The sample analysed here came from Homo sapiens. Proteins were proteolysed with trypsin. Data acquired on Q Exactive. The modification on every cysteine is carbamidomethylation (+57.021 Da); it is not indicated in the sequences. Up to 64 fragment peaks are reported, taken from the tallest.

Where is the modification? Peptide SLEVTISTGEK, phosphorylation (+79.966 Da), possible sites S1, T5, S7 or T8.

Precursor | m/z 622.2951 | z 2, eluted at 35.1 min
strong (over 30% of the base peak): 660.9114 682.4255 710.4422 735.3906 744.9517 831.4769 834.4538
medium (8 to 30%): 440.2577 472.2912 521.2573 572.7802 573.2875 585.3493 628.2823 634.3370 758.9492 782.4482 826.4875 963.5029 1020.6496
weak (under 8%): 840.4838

Supporting ion data: y7 at 735.3906, y8 at 834.4538 and y9 at 963.5029. Fit: S1, not T5. Placement on S1 fits y5 at 521.2573, y7 at 735.3906 and y8 at 834.4538; placement on S7 does not. Fits S1, not T8: y5 at 521.2573, y7 at 735.3906 and y8 at 834.4538. The peptide is S[Phospho]LEVTISTGEK; the site is S1.

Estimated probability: 99%
Peak identities: {"834.4538": "y8", "735.3906": "y7", "521.2573": "y5", "963.5029": "y9", "634.3370": "y6"}